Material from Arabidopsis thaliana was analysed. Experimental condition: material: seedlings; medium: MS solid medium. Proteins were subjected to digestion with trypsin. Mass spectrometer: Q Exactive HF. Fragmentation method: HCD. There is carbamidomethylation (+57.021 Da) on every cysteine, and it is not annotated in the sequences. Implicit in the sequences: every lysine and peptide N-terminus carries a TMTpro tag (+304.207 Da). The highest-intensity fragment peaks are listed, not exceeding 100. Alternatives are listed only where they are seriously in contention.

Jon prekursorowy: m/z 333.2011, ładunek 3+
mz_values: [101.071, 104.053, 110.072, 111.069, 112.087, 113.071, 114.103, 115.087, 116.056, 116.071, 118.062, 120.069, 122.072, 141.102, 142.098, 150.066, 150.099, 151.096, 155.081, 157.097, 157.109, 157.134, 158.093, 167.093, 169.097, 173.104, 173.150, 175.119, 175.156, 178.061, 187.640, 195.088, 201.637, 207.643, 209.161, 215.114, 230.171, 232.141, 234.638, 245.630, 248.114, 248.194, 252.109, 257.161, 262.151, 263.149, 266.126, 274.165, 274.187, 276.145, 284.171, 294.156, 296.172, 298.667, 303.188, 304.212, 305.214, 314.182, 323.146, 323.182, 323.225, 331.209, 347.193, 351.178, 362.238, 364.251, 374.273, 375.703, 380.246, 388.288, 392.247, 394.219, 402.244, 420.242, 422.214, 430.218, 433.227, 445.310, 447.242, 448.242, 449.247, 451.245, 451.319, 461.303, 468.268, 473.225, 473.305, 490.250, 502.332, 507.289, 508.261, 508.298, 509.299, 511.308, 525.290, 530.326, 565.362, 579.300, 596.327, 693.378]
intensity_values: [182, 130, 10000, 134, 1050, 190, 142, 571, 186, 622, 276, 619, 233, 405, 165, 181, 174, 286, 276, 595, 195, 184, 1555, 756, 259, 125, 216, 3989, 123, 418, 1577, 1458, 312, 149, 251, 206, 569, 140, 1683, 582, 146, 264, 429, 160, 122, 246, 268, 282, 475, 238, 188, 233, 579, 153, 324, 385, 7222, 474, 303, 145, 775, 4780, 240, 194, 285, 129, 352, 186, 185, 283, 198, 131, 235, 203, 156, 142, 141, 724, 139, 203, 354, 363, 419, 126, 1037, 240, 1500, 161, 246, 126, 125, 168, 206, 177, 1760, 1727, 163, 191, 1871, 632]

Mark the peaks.
y(1): 175.119
y(2): 274.187
y(3): 331.209
y(4): 468.268
y(4) 2+: 234.638
y(5): 525.290
y(5) 2+: 263.149
y(6): 596.327
y(6) 2+: 298.667
b(2): 473.305
b(3): 530.326
y(1)-H2O: 157.109
y(1)-NH3: 158.093
y(2)-NH3: 257.161
y(3)-NH3: 314.182
y(4)-NH3: 451.245
y(5)-NH3: 508.261
y(6)-NH3: 579.300
a(1): 374.273
a(2): 445.310
a(3): 502.332
int(GV): 157.097
int(GH-CO): 167.093
int(GH): 195.088
int(GHG): 252.109
int(AGH): 266.126
int(HGV): 294.156
int(AGHG): 323.146
int(GHGV): 351.178
imm. H: 110.072
imm. R-NH3: 112.087
intact tag: 305.214

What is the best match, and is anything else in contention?
PAGHGVR (near certain)

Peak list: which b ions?
b2 and b3.

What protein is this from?
Large ribosomal subunit protein eL21z/eL21y (RPL21A, Q43291), residues 2 to 8; it is shared, with other genes numbering 4.